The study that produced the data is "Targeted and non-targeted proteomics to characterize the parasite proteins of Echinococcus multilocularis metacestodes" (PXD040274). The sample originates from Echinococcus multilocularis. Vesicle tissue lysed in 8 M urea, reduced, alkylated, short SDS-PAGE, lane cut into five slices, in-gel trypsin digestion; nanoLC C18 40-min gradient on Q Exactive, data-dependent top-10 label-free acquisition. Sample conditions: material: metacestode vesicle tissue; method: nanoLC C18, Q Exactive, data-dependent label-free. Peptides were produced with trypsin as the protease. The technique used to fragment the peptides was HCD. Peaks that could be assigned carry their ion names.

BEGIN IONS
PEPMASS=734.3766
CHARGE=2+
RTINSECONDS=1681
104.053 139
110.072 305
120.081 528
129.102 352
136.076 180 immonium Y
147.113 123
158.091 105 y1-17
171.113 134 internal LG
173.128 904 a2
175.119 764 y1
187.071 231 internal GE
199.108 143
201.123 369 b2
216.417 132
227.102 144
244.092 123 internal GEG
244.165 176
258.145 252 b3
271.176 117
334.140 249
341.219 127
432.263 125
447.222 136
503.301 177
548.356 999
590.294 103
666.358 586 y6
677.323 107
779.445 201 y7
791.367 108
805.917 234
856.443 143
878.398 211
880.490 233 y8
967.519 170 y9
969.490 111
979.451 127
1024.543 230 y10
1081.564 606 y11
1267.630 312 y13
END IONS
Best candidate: SLGEGGSTIYASVAR, probability 99%
Molecular formula: C62H102N18O23
Error: +1.4 ppm
Backbone bonds with an ion: 9 of 14
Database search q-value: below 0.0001
Protein: Uncharacterized protein (EmuJ_001187800, A0A068XUM5)
Protein's organism: Echinococcus multilocularis